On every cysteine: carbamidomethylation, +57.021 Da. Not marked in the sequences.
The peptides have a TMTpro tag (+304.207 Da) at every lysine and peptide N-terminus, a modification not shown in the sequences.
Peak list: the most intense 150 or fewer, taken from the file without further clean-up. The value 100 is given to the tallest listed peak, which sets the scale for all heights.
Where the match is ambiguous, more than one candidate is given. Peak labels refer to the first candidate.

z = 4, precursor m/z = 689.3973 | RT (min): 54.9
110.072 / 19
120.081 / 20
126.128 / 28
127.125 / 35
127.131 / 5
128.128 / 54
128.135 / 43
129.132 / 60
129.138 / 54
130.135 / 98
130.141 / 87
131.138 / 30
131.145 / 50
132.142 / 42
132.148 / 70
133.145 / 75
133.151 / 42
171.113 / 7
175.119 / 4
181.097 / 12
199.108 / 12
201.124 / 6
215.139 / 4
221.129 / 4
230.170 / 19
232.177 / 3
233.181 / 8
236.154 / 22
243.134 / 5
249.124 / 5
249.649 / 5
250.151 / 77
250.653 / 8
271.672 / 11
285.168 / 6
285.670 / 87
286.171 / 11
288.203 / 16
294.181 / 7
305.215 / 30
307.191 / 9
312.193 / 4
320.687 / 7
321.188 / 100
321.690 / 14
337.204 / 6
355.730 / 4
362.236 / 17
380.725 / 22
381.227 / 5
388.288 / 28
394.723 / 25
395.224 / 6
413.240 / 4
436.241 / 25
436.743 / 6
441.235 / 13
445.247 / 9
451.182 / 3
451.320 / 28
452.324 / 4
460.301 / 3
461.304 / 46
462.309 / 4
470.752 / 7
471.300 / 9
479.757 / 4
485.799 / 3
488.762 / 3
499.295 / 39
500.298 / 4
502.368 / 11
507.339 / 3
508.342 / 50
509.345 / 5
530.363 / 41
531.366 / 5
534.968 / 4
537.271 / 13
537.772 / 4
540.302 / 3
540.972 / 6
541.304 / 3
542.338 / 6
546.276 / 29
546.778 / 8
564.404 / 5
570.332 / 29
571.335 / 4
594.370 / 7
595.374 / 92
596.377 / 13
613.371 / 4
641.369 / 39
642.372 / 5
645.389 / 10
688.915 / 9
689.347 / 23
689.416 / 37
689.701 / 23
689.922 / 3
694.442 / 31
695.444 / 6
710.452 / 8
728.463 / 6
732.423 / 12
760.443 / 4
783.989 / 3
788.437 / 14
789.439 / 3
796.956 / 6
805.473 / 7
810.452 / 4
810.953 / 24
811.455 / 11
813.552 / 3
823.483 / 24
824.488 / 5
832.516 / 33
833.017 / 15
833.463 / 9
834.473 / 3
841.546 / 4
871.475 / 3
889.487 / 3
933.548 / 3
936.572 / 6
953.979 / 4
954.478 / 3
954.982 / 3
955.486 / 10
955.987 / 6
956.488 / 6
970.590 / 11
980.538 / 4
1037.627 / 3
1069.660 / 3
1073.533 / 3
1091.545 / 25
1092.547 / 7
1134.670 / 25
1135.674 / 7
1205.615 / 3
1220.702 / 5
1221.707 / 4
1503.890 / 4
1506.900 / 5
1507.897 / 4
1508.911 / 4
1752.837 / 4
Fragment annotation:
451.32: y1
508.34: y2
595.37: y3
694.44: y4
823.48: y5
936.57: y6
1134.67: y8
783.99: y9^2
832.52: y10^2
933.55: y12^2
362.24: b1
499.30: b2
250.15: b2^2
570.33: b3
285.67: b3^2
641.37: b4
321.19: b4^2
788.44: b5
394.72: b5^2
889.49: b6
445.25: b6^2
488.76: b7^2
1091.55: b8
546.28: b8^2
810.95: b10^2
540.97: b10^3
805.47: y5-18
871.48: b6-18
436.24: b6-18^2
479.76: b7-18^2
1073.53: b8-18
537.27: b8-18^2
471.30: a2
542.34: a3
613.37: a4
760.44: a5
171.11: int PT-28
181.10: int PT-18
199.11: int PT
215.14: int TI
221.13: int FT-28
243.13: int IE
249.12: int FT
294.18: int PTI-18
312.19: int PTI
441.24: int PTIE
451.18: int FTSD
502.37: int PK-28
530.36: int PK
540.30: int PTIEV
645.39: int DPK
728.46: int PKPT
732.42: int SDPK
841.55: int PKPTI
970.59: int PKPTIE
110.07: H immonium
120.08: F immonium
305.22: intact tag
126.13: reporter ion
127.13: reporter ion
127.13: reporter ion
128.13: reporter ion
128.14: reporter ion
129.13: reporter ion
129.14: reporter ion
130.14: reporter ion
130.14: reporter ion
131.14: reporter ion
131.15: reporter ion
132.14: reporter ion
132.15: reporter ion
133.15: reporter ion
133.15: reporter ion
250.65: b2^2 iso1
286.17: b3^2 iso1
321.69: b4^2 iso1
395.22: b5^2 iso1
436.74: b6-18^2 iso1
452.32: y1 iso1
500.30: b2 iso1
509.35: y2 iso1
531.37: int PK iso1
537.77: b8-18^2 iso1
541.30: b10^3 iso1
546.78: b8^2 iso1
571.34: b3 iso1
596.38: y3 iso1
642.37: b4 iso1
695.44: y4 iso1
789.44: b5 iso1
811.46: b10^2 iso1
824.49: y5 iso1
833.02: y10^2 iso1
1092.55: b8 iso1
1135.67: y8 iso1
Proposed sequence: GHAAFTSDPKPTIEVSGK
Match confidence: firm
Modified residues: only the fixed ones
Formula: C105[13C]21H203N25[15N]6O36
Monoisotopic mass: 2753.5534 Da
Error: +2.4 ppm
Backbone bonds with an ion: 16 of 17
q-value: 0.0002
Protein match: Glutathione reductase, mitochondrial (GSR, P00390)
Protein's organism: Homo sapiens

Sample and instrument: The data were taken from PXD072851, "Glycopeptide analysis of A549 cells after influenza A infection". Conditions of this sample: organism: Homo sapiens; influenza A virus; strain: A549; material: cells; fraction: F14. Protease for the digest: trypsin. The spectra were recorded with HCD fragmentation.